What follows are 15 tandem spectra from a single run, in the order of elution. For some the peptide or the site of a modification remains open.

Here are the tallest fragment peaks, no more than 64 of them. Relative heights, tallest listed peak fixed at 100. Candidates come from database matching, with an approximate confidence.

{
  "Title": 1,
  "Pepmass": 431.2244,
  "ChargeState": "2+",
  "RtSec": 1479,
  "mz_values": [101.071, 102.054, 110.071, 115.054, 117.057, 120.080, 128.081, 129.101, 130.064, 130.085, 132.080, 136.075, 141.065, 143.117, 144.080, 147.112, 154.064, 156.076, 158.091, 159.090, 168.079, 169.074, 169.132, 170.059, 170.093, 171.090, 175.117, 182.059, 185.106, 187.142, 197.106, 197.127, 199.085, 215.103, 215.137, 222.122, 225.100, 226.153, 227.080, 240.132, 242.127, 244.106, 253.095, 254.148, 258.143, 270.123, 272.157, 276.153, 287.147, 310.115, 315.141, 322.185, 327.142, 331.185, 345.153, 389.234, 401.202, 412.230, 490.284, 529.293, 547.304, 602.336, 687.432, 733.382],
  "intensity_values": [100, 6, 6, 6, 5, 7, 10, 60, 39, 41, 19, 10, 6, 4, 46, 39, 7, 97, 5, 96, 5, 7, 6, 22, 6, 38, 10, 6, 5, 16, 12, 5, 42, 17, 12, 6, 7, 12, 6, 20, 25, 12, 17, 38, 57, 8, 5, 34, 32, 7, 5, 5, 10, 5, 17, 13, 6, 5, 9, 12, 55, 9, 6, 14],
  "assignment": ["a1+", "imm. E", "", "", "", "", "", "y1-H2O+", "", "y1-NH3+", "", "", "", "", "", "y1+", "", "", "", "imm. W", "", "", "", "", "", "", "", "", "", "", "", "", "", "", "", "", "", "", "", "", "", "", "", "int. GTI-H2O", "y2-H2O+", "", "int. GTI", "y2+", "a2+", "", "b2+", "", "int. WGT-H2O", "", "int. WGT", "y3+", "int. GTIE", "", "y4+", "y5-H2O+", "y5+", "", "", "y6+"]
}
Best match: (+57.02)-AWGTIEK (prob. 0.85)

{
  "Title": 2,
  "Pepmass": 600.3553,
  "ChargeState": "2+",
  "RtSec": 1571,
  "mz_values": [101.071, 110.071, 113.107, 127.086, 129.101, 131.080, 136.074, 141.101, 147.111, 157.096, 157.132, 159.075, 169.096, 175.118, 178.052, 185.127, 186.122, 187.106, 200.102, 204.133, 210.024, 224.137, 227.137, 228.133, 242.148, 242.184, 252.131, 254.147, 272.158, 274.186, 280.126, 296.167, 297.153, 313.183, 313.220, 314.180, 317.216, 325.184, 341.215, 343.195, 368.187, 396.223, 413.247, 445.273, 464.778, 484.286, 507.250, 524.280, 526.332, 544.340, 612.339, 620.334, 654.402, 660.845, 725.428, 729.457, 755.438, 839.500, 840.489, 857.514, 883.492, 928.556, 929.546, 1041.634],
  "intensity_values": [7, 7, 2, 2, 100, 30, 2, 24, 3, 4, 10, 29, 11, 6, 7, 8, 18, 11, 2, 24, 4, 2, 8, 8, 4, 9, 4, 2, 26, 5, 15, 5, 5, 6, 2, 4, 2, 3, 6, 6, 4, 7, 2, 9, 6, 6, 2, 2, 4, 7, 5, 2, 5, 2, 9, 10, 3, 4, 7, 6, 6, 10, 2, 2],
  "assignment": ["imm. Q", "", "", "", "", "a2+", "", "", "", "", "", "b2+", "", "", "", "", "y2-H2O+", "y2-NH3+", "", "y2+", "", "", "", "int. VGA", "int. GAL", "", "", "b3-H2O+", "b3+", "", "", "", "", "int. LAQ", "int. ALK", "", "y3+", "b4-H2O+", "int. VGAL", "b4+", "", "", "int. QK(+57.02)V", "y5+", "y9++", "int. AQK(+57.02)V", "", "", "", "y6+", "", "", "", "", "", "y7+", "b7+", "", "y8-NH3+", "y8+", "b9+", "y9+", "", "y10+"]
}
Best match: SALAQK(+57.02)VGALKG (prob. 0.90)

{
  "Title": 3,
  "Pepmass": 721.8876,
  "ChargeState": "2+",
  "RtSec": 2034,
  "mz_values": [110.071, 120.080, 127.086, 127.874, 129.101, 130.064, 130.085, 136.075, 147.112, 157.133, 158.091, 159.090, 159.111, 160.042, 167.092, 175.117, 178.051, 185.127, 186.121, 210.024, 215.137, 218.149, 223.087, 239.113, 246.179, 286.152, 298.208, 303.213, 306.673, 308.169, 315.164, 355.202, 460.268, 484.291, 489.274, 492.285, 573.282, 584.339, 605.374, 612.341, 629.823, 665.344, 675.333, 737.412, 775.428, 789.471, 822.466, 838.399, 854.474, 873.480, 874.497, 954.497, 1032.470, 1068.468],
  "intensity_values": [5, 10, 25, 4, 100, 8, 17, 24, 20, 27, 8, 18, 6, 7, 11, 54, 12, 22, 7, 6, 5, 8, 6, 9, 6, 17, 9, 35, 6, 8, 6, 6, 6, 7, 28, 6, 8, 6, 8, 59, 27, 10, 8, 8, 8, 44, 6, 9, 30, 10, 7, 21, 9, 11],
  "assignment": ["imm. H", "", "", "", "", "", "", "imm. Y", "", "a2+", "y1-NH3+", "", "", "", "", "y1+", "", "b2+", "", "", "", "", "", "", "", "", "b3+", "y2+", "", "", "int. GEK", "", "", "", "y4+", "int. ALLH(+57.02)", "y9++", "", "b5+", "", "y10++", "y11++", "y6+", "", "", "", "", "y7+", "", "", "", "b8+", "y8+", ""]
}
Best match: IALLH(+57.02)YADGEKR (prob. 0.90)

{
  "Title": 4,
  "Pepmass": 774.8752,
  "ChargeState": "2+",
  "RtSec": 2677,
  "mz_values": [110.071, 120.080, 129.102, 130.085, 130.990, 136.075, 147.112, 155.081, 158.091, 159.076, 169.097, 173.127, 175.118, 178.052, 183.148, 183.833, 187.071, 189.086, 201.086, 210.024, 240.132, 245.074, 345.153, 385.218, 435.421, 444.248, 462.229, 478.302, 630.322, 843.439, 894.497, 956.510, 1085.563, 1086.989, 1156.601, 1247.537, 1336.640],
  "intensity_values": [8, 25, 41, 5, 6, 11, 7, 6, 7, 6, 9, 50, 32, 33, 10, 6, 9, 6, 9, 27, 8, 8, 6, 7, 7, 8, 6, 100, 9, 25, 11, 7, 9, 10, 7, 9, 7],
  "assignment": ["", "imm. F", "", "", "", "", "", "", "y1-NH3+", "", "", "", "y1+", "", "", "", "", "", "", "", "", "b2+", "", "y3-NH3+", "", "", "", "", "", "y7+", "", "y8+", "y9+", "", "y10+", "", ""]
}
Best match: EDFAEIAQQNVQR picked at isotope +1 (prob. 0.99)

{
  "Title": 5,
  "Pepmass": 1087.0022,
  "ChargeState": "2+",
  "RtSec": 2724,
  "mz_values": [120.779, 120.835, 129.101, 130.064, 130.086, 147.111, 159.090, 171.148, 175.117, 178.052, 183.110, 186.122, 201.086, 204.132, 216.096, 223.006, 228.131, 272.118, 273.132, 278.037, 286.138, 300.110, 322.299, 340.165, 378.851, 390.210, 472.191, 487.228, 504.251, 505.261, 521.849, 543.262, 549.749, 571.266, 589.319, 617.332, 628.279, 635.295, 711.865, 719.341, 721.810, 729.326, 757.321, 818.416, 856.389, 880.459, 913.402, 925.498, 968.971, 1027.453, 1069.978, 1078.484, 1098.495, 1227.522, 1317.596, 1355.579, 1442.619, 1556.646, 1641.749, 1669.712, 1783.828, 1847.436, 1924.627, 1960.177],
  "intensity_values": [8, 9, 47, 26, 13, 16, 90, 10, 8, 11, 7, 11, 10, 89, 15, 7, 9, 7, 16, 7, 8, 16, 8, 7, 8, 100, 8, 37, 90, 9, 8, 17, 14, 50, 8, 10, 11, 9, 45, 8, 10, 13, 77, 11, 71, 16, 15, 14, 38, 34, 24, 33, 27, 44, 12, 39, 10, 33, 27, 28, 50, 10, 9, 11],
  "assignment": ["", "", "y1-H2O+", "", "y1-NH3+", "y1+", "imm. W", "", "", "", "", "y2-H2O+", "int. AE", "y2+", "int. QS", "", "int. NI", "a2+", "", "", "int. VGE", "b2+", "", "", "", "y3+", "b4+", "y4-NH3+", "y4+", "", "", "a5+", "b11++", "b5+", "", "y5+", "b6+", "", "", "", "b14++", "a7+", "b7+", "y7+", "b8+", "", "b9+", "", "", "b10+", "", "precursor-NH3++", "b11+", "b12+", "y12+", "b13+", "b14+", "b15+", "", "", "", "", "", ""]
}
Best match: C(+39.99)RATVGEVGNAEQSNINWGK (prob. 0.75)

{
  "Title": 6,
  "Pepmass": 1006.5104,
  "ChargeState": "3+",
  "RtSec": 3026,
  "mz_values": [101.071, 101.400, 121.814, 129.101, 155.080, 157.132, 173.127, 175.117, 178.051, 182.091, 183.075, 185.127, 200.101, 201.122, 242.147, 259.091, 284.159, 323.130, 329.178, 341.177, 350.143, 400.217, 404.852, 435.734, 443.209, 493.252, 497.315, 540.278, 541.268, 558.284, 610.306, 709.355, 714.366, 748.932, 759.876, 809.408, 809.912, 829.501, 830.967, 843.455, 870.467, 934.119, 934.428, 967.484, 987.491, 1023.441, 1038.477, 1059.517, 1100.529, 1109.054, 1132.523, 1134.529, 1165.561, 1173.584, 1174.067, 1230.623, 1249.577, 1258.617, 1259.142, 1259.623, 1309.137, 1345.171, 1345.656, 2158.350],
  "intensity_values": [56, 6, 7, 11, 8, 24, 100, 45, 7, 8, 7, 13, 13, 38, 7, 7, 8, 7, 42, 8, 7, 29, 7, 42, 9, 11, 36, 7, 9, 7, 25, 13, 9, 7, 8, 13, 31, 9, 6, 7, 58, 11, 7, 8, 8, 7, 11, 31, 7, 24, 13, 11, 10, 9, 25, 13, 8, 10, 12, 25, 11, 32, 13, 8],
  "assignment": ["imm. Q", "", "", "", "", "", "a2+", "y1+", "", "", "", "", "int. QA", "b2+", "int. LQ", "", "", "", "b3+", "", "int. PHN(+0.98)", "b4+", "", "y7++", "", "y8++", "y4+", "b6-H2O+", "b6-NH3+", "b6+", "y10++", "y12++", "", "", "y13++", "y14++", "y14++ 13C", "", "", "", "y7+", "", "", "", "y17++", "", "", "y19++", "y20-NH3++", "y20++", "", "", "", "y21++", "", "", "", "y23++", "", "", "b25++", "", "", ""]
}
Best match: SLQATGLEVGSIQDVTPTPHN(+0.98)GC(+57.02)RPPKR picked at isotope +1 (prob. 0.90)

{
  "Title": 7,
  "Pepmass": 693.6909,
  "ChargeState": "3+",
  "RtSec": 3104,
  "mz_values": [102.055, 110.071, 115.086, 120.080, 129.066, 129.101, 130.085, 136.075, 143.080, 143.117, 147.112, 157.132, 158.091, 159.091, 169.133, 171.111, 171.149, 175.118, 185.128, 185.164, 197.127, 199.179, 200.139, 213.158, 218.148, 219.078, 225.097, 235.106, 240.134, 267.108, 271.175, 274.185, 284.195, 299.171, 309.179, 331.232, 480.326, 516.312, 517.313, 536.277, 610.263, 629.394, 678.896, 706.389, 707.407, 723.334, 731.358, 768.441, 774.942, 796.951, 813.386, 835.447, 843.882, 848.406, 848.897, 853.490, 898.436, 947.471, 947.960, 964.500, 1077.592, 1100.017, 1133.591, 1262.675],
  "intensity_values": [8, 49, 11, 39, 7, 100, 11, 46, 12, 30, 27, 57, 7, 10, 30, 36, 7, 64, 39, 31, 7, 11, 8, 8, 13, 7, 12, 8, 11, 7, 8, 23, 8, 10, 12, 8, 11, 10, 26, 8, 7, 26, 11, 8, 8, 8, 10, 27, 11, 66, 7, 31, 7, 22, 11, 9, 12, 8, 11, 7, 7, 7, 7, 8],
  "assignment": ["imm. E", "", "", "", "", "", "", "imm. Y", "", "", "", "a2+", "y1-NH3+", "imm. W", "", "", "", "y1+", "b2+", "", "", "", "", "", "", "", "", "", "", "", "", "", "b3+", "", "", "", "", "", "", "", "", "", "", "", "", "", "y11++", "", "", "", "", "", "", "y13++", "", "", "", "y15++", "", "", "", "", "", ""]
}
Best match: AIVVAYNKWDTLDEERR picked at isotope +1 (prob. 0.60)

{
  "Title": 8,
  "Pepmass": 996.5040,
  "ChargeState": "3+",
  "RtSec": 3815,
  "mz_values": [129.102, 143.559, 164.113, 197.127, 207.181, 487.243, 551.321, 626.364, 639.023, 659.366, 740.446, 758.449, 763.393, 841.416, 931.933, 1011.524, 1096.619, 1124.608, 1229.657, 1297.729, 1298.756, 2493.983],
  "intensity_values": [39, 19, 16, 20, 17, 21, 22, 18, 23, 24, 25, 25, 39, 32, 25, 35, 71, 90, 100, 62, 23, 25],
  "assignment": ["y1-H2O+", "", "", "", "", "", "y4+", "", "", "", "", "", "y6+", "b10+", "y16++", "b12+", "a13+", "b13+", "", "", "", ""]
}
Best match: RAAAAQSGGALGLPQQGGQDFELPDEFKK picked at isotope +1 (prob. 0.60)

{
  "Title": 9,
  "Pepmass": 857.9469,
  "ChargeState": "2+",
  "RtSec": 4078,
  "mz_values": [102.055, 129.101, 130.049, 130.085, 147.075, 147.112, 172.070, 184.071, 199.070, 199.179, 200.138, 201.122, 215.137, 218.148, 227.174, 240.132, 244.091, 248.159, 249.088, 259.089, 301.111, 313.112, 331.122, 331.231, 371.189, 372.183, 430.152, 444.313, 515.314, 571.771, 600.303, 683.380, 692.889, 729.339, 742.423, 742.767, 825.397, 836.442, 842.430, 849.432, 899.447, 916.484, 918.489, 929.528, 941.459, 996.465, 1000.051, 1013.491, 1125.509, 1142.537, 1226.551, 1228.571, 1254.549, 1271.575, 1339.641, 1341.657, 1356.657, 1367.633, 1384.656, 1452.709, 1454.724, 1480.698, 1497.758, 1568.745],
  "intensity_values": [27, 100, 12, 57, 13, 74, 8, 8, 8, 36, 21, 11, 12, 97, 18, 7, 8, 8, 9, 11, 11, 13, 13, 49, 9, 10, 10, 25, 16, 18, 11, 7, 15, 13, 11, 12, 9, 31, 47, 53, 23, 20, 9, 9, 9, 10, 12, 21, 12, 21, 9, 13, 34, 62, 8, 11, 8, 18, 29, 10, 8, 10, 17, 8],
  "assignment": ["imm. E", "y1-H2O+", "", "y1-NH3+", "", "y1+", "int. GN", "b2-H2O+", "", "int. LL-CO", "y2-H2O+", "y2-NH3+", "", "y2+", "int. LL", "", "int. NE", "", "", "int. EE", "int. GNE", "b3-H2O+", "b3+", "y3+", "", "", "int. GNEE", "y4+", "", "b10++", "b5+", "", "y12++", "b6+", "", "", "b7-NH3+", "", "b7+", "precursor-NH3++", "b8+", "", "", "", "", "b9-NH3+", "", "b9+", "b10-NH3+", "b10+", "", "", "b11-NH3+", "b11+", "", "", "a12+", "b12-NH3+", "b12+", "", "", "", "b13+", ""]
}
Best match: (+43.01)-ASELRELGNEELLAK (prob. 0.85)

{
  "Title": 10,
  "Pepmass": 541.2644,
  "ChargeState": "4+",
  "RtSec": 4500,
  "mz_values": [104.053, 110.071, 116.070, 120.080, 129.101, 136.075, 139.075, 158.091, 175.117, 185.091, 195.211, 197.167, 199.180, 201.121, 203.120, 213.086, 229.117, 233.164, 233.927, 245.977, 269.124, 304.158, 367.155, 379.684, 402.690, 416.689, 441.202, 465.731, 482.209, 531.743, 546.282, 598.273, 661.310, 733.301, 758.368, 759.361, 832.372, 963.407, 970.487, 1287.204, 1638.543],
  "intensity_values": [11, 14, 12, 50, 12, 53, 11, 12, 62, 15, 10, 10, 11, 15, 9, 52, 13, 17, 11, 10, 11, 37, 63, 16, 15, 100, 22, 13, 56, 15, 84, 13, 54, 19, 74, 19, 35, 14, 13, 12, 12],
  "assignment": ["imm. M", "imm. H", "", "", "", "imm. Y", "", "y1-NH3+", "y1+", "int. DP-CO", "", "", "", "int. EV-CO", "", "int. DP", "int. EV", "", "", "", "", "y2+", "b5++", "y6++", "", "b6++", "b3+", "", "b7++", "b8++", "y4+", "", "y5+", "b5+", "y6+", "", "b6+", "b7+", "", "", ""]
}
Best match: M(+15.99)RHYEVMVILDPDLEER picked at isotope +1 (prob. 0.99)

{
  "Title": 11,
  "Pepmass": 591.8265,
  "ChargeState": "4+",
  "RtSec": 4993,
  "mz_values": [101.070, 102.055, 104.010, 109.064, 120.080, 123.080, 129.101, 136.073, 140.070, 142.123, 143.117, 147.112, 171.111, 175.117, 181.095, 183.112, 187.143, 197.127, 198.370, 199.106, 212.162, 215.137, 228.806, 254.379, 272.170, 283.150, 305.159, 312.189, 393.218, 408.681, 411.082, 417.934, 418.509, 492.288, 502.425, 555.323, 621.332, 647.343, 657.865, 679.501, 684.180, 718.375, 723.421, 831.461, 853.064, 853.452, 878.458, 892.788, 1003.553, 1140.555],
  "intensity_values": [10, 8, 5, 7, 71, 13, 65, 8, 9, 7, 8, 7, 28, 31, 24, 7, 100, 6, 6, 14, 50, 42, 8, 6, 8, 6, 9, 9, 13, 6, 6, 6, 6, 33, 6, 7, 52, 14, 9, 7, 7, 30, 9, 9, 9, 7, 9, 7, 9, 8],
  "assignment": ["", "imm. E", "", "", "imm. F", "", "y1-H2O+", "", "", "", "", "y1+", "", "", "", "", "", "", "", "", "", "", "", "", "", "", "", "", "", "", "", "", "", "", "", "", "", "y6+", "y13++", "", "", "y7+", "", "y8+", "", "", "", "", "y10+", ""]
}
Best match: TGSGKTLSFGLPTLATLAGGRTEK picked at isotope +1 (prob. 0.90)

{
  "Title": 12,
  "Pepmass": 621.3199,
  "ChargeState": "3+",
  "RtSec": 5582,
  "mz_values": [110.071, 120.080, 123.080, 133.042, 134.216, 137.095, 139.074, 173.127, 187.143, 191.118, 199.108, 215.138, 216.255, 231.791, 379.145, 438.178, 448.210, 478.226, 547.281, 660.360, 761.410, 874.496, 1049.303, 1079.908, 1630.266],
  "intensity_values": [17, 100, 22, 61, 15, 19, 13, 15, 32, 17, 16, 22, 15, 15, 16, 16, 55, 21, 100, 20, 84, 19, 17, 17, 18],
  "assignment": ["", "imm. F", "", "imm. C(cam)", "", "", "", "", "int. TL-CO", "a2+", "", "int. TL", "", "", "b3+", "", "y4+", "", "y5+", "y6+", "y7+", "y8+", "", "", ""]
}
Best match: FAC(+57.02)PPEATLLTLVGRES picked at isotope +1 (prob. 0.90)

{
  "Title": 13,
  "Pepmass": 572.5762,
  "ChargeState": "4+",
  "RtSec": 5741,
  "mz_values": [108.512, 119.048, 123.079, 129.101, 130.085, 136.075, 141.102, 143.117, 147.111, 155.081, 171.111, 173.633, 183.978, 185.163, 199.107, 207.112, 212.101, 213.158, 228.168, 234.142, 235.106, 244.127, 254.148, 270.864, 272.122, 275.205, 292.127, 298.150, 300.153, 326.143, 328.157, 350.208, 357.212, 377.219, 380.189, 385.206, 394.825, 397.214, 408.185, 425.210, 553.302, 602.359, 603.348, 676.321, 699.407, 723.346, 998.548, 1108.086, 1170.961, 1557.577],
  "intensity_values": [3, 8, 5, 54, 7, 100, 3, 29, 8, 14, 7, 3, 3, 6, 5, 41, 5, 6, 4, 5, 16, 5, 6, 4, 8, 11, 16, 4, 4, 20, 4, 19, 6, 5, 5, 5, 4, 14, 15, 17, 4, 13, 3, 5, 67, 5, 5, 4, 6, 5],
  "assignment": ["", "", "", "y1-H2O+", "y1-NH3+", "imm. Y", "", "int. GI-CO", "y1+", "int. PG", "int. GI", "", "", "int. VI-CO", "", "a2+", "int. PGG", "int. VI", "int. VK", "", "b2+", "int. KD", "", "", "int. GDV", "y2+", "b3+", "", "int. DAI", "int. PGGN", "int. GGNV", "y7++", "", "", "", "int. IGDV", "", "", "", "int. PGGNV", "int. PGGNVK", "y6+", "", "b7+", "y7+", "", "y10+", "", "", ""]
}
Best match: YAGIGDVIVATVKDAIPGGNVKK picked at isotope +2 (prob. 0.90)

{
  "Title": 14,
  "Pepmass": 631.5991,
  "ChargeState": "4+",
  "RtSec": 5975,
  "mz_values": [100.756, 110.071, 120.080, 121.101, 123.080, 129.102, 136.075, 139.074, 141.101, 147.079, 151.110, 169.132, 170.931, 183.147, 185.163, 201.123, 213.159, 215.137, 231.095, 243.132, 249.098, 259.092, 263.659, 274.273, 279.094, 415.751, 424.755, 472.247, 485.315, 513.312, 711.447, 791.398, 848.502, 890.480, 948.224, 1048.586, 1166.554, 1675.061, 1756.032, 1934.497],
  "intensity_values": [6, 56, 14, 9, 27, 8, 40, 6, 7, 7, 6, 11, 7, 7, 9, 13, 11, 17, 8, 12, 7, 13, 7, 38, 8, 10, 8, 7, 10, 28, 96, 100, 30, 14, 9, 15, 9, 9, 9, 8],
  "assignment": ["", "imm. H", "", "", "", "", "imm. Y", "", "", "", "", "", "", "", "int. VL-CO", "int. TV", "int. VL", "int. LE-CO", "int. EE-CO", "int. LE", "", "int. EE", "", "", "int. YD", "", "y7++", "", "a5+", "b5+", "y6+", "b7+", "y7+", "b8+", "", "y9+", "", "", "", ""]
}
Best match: GRTVVYDVLEEVIAEHPVLLNR picked at isotope +2 (prob. 0.90)

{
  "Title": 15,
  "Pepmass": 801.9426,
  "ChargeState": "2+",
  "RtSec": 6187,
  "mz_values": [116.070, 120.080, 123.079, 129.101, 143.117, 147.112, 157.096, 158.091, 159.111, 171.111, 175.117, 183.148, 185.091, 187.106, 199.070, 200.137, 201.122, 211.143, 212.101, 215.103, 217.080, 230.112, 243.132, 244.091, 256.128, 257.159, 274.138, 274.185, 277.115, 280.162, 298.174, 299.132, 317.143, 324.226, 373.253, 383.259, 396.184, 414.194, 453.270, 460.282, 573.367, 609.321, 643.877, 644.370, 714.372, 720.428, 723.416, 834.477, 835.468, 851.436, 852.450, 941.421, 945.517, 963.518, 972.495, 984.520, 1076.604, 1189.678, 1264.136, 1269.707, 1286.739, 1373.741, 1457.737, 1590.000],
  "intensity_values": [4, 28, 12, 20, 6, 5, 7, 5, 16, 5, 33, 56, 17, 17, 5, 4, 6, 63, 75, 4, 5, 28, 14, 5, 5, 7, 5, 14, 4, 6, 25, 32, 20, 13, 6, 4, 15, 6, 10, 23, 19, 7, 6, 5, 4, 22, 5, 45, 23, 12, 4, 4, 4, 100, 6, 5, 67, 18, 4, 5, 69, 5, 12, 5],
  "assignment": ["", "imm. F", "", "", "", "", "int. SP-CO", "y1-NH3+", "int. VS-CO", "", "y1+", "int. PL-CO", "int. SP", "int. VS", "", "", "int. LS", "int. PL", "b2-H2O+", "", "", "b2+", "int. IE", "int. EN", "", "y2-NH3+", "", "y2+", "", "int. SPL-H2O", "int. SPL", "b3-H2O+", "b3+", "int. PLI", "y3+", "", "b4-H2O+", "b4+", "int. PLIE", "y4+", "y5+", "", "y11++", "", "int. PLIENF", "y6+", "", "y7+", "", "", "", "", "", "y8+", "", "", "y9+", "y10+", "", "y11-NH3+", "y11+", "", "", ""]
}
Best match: (+43.01)-SVSPLIENFLSVVR (prob. 0.90)

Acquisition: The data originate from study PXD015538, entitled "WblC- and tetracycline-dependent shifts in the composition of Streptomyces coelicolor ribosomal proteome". The biological source of the sample is Streptomyces coelicolor A3(2). Sample details: strain: A3(2); material: 70S ribosome fraction; genotype: wblC deletion mutant; treatment: tetracycline; dose: 0.25 µg/ml; time: 2 h. Enzymatic digestion was performed using trypsin. The instrument in this experiment was Q Exactive; ions were fragmented by HCD.